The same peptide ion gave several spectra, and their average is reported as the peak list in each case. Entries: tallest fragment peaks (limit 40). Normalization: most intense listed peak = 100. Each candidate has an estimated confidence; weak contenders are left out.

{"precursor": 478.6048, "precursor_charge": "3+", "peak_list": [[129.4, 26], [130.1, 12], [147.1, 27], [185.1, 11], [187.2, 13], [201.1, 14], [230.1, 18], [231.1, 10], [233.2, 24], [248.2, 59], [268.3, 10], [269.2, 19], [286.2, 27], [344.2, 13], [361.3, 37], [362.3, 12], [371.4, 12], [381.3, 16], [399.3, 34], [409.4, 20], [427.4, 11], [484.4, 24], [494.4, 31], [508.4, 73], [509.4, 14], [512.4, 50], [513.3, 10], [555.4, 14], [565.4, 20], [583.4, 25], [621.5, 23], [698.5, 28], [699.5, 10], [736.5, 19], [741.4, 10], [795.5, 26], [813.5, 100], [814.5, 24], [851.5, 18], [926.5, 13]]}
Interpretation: ERLLADDLFLTK (confidence 0.99)
Modified residues: none | Calculated monoisotopic mass: 1432.7926 Da | Bond coverage: 10 of 11 | Order not fixed by the main ion series: E1-R2
Ion assignments: 813.5 is b7; 508.4 is y4; 248.2 is y2; 512.4 is b4; 361.3 is y3; 399.3 is b3; 494.4 is b4-18; 698.5 is b6; 147.1 is y1; 286.2 is b2; 795.5 is b7-18; 583.4 is b5; 814.5 is b7 M+1; 484.4 is a4; 621.5 is y5; 565.4 is b5-18; 269.2 is b2-17; 736.5 is y6; 851.5 is y7; 381.3 is b3-18; 509.4 is y4 M+1; 555.4 is a5; 926.5 is b8; 371.4 is a3; 362.3 is y3 M+1; 513.3 is b4 M+1; 699.5 is b6 M+1

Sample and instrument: Biological source: Zea mays. Acquired with HCD fragmentation. Fragment masses are of low resolution, good to about 0.5 m/z.